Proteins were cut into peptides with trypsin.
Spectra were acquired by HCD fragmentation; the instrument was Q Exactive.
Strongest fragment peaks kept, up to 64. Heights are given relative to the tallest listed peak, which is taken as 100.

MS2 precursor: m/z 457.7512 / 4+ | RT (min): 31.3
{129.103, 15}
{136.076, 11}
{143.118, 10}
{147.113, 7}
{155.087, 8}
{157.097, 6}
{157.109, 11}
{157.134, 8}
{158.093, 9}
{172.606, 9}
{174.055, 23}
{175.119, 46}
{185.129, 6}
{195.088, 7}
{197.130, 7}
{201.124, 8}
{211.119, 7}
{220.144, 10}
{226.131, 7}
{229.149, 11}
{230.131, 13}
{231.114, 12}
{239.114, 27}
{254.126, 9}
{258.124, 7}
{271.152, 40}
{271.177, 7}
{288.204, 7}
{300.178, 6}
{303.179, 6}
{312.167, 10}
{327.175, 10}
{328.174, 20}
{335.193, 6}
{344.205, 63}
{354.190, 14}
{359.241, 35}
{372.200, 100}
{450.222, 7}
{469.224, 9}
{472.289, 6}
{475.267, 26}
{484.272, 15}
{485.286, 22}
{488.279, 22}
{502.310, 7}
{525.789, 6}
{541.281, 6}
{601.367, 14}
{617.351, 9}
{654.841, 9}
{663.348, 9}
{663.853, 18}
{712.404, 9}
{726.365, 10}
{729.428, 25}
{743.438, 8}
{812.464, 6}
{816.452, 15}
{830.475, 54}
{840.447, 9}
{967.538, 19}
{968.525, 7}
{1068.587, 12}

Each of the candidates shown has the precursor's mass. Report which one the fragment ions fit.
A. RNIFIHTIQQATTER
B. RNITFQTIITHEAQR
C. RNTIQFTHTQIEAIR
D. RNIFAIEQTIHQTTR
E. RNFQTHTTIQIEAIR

It's C: RNTIQFTHTQIEAIR.

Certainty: 99%
Annotation: 157.109 (y1-18); 157.134 (AI-28 internal); 158.093 (y1-17); 175.119 (y1); 185.129 (AI internal); 211.119 (TH-28 internal); 239.114 (TH internal); 254.126 (b2-17); 271.152 (b2); 271.177 (y2-17); 288.204 (y2); 344.205 (a3); 354.190 (b3-18); 359.241 (y3); 372.200 (b3); 475.267 (y8-18^2); 484.272 (y8^2); 485.286 (b4); 488.279 (y4); 525.789 (y9-18^2); 541.281 (b9-18^2); 601.367 (y5); 663.348 (y11-18^2); 663.853 (y11-17^2); 712.404 (y6-17); 729.428 (y6); 812.464 (y7-18); 830.475 (y7); 967.538 (y8); 1068.587 (y9)